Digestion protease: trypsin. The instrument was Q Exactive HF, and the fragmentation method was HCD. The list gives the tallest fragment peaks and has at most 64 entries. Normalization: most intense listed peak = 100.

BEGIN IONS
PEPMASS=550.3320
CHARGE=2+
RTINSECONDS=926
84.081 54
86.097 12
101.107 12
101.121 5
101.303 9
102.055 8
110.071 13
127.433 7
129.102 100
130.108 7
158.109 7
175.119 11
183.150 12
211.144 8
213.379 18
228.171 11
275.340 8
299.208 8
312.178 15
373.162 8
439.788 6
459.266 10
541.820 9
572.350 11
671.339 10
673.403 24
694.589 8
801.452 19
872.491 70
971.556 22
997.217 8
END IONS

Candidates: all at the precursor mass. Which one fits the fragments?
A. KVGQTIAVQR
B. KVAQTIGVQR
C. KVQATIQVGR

B: KVAQTIGVQR. Matched ions (b and y): 4 for A, 9 for B and 7 for C.

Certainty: near certain
Peak assignments: 84.081: immonium K-NH3, 86.097: immonium L/I, 101.107: a1+, 175.119: y1+, 211.144: b2-NH3+, 228.171: b2+, 299.208: b3+, 459.266: y4+, 541.820: precursor-NH3++, 572.350: y5+, 673.403: y6+, 801.452: y7+, 872.491: y8+, 971.556: y9+